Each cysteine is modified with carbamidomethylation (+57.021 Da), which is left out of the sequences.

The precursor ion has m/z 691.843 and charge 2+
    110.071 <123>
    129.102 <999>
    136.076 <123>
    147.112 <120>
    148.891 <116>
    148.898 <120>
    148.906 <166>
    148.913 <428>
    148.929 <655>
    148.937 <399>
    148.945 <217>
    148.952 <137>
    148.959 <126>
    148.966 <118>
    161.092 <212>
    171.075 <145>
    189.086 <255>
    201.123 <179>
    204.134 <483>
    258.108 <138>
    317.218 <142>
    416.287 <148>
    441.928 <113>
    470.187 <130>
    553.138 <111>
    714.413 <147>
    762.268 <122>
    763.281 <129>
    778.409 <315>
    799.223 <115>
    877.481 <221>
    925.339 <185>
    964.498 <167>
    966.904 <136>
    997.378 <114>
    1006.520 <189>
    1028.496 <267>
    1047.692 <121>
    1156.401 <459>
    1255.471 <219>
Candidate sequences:
1. TSSTEVSM[Oxidation]QVIGK	firm, 99%
Mods: oxidation on M8
Chemical formula: C56H99N15O23S
Monoisotopic mass: 1381.6759 Da
Matched intensity: 40%
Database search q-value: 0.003
Precursor neutral mass: 1381.671 Da
Termini: one end was not made by the enzyme
Order not shown by the fragments: T1-S2, S3-T4, S7-Q9
Peaks accounted for: 129.102 is y1-H2O, 147.112 is y1, 161.092 is a2, 171.075 is b2-H2O, 189.086 is b2, 204.134 is y2, 258.108 is b3-H2O, 317.218 is y3, 416.287 is y4, 714.413 is y7-CH4SO, 778.409 is y7, 877.481 is y8, 1006.520 is y9

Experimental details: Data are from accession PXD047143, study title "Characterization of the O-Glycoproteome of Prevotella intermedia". The sample analysed here came from Prevotella intermedia ATCC 25611 = DSM 20706. The sample: strain: ATCC 25611. Protein digestion was performed with trypsin. Instrument of acquisition: Orbitrap Fusion Lumos.